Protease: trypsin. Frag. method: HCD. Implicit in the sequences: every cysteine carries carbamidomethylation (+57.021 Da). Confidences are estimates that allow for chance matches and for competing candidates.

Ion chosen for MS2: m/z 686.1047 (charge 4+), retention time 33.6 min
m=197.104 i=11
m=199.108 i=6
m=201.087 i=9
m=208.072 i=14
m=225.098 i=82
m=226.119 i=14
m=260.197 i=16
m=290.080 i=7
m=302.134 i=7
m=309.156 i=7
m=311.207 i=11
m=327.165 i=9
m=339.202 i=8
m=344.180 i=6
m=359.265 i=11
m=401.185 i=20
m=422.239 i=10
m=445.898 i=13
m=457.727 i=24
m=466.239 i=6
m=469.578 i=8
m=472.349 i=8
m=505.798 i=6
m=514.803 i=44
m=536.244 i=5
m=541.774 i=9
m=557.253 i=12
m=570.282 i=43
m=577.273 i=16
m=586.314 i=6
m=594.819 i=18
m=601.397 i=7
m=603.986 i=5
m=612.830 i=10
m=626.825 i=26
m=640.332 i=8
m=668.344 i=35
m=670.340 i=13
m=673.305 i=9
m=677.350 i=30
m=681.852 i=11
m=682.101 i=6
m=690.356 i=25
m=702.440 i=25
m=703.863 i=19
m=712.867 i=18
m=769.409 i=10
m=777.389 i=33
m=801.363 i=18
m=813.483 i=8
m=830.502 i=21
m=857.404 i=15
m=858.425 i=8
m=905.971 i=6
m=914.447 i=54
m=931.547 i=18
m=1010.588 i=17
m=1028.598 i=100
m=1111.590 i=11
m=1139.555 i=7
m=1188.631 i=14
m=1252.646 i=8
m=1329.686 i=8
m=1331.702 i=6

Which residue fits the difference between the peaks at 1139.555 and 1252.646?
Delta = 113.091; match: leucine or isoleucine (L/I) (residue mass 113.084).

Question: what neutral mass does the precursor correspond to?
In daltons, 2740.390, from (m/z − 1.00728) × 4.

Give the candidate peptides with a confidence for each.
SHPVDHQLPAGITAECPTQTEIVLK (confidence 0.99)

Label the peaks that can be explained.
260.197  y2
359.265  y3
472.349  y4
601.397  y5
702.440  y6
830.502  y7
931.547  y8
1028.598  y9
514.803  y9^2
1188.631  y10
594.819  y10^2
225.098  b2
536.244  b5
673.305  b6
801.363  b7
401.185  b7^2
914.447  b8
457.727  b8^2
541.774  b10^2
1139.555  b11
570.282  b11^2
1252.646  b12
626.825  b12^2
677.350  b13^2
712.867  b14^2
777.389  b15^2
857.404  b16^2
1010.588  y9-H2O
505.798  y9-H2O^2
905.971  y17-NH3^2
668.344  b13-H2O^2
703.863  b14-H2O^2
197.104  a2
681.852  prec-NH3^4
199.108  internal-PT
201.087  internal-AE
226.119  internal-PAG
290.080  internal-EC
302.134  internal-TAE
309.156  internal-PTQ-H2O
327.165  internal-PTQ
339.202  internal-QLP
344.180  internal-TEI
557.253  internal-PTQTE
577.273  internal-PVDHQ
670.340  internal-PTQTEI
690.356  internal-PVDHQL
682.101  prec-NH3^4 M+1

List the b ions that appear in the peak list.
b2, b5, b6, b7, b8, b10, b11, b12, b13, b14, b15 and b16.

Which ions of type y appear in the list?
y2, y3, y4, y5, y6, y7, y8, y9 and y10.

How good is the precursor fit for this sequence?
The calculated m/z comes out at 686.1036, for an error of +1.6 ppm.